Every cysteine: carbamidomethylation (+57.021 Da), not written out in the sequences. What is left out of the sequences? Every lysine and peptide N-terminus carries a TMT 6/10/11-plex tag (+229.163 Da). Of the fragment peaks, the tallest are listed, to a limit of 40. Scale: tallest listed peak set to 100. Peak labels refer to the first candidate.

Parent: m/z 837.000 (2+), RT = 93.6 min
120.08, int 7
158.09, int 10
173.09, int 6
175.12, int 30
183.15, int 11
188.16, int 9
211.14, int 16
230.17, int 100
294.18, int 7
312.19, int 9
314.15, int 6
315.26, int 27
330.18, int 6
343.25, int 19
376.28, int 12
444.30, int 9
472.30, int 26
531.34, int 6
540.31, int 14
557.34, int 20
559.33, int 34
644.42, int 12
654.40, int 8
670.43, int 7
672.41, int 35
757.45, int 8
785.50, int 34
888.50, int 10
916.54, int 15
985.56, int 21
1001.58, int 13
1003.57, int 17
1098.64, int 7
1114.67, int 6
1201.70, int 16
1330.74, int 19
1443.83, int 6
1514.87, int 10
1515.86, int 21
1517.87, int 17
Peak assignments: intact tag at 230.17; b4 at 672.41; b3 at 559.33; b5 at 785.50; y1 at 175.12; a1 at 315.26; b2 at 472.30; b7-H2O at 985.56; y5 at 557.34; b1 at 343.25; y12 at 1330.74; b7 at 1003.57; y11 at 1201.70; int. LP at 211.14; b6 at 916.54; y5-NH3 at 540.31; y9 at 1001.58; a4 at 644.42; int. LP-CO at 183.15; y1-NH3 at 158.09; y8 at 888.50; a2 at 444.30; int. PLT at 312.19; b4-H2O at 654.40; y7 at 757.45; b8-H2O at 1098.64; int. PLT-H2O at 294.18; y6 at 670.43; a3 at 531.34; y3-NH3 at 330.18; int. TA at 173.09; y10 at 1114.67
Peptide: IESILMSLPLTAR
Probability: 99%
Modified residues: only the fixed ones; Molecular formula: C72[13C]4H134N17[15N]O21S; Intensity explained: 87%; Backbone bonds with an ion: 9 of 12; Protein: Oxygen-dependent coproporphyrinogen-III oxidase, mitochondrial (Cpox, P36552); Taxon: Mus musculus; Stretches of unproven order: P9-A12

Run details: The sample is from Mus musculus. The sample: material: skeletal muscle. The proteins underwent trypsin digestion. Spectra were acquired on Q Exactive HF.